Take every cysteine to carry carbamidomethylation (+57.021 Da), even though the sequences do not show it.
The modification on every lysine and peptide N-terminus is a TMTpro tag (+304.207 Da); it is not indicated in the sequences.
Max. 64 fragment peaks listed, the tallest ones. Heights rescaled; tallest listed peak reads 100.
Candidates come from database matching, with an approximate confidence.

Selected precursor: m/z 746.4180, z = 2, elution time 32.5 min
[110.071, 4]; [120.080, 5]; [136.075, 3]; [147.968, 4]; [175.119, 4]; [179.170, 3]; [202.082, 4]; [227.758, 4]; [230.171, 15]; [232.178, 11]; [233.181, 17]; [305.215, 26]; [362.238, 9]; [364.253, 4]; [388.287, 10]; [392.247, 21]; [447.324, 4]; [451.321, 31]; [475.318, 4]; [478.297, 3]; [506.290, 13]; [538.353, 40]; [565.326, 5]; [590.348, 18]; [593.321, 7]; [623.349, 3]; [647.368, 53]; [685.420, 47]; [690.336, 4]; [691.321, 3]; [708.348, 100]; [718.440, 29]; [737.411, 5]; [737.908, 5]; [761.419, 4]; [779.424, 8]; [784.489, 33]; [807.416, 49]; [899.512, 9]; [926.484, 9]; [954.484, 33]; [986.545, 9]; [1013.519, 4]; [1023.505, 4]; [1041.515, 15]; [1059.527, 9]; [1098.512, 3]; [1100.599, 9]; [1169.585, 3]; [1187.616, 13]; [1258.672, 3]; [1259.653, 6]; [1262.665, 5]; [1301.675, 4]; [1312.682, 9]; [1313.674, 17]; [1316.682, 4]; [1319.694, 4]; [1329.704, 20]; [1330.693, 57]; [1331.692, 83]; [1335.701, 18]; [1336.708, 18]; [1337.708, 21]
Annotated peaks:
  451.321 y(1) +K
  538.353 y(2) +S
  685.420 y(3) +F
  784.489 y(4) +V
  899.512 y(5) +D
  986.545 y(6) +S
  1100.599 y(7) +N
  392.247 b(1) +S
  506.290 b(2) +N
  593.321 b(3) +S
  708.348 b(4) +D
  807.416 b(5) +V
  954.484 b(6) +F
  1041.515 b(7) +S
  690.336 b(4)-H2O
  691.321 b(4)-NH3
  1023.505 b(7)-H2O
  364.253 a(1)
  478.297 a(2)
  565.326 a(3)
  779.424 a(5)
  926.484 a(6)
  1013.519 a(7)
  737.411 parent-H2O(2+)
  737.908 parent-NH3(2+)
  202.082 int. NS
  120.080 immonium F
  305.215 cleaved tag
Sequence: SNSDVFSK
Confidence: very high, 99%
Also possible: none found
Formula: C53[13C]14H108N12[15N]4O21; Monoisotopic mass: 1490.8226 Da; Precursor error: -0.8 ppm; Backbone bonds with an ion: 7 of 7; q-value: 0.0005; Neutral mass: 1490.821 Da; Order taken from the database: none

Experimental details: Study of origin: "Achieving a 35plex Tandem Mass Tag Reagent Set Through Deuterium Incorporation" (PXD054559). The sample material stems from Homo sapiens. Experimental condition: material: cells. The digest was prepared with trypsin. Precursors were fragmented using HCD.